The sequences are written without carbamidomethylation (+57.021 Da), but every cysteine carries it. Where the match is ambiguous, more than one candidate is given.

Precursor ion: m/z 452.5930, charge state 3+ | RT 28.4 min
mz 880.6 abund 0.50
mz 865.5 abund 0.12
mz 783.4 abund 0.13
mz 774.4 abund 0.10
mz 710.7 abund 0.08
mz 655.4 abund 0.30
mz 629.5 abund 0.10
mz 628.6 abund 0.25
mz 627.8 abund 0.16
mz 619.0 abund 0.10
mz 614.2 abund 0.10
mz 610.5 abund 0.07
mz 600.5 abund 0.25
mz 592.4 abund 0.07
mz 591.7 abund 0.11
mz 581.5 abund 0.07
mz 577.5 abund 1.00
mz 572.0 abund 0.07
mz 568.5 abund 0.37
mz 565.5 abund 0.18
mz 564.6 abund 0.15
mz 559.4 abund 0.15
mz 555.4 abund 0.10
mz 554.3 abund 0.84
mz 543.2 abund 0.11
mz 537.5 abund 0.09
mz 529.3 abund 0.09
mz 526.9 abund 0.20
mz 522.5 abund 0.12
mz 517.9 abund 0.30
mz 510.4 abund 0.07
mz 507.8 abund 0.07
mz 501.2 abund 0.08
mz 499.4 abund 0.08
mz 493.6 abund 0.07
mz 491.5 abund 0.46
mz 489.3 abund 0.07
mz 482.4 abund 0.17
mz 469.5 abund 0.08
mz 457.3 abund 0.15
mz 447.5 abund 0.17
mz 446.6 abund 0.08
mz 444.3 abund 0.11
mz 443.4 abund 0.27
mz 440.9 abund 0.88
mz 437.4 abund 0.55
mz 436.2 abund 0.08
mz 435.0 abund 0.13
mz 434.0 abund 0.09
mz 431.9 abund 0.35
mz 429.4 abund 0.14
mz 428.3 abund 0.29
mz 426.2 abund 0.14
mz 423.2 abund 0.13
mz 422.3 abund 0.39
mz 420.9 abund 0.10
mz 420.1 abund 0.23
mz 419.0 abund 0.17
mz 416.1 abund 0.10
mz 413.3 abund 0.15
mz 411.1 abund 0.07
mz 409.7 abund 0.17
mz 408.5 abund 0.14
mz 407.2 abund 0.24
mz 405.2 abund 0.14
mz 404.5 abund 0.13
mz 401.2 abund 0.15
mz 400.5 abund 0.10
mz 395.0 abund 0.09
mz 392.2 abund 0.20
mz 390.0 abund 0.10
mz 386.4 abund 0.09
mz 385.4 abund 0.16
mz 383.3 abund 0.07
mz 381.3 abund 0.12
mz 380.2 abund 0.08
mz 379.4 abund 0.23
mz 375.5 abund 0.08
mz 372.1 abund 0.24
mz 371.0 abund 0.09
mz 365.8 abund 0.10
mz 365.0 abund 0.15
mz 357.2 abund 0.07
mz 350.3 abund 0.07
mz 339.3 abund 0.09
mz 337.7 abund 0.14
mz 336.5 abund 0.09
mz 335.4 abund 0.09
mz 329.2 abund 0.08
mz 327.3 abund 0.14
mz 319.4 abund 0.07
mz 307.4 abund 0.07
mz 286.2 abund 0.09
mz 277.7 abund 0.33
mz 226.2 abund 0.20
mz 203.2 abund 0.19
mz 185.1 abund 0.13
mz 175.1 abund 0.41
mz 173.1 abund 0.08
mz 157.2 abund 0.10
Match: TTTATPKTPGPKR
Match probability: 0.99
Mods: none; Elemental formula: C58H102N18O19; Intensity explained: 39%; Cleavages seen: 9 of 12; Protein: Microtubule-actin cross-linking factor 1 isoform X1 (MACF1, A0ABM5ETG1); Location: 7694-7706; Protein's organism: Pogona vitticeps; Neutral mass: 1354.757 Da; Residues whose order the peaks leave open: P6-K7, G10-K12
Peak labels:
175.1 y1 +R
457.3 y4 +GPK
554.3 y5 +P
277.7 y5²⁺
655.4 y6 +T
880.6 y8 +PK
440.9 y8²⁺
491.5 y9²⁺ +T
526.9 y10²⁺ +A
577.5 y11²⁺ +T
627.8 y12²⁺ +T
203.2 b2 +TT
157.2 y1-H2O
319.4 y6-H2O²⁺
431.9 y8-H2O²⁺
568.5 y11-H2O²⁺
185.1 b2-H2O
357.2 b4-H2O
286.2 y2-NH3 or b3-H2O
446.6 precursor-H2O³⁺
555.4 y5+i

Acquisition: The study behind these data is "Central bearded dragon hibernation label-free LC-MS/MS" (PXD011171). The sample under study is from Pogona vitticeps. Protease: trypsin. Mass spectrometer used: Orbitrap Fusion Lumos. MS2 resolution: low (0.5 m/z tolerance).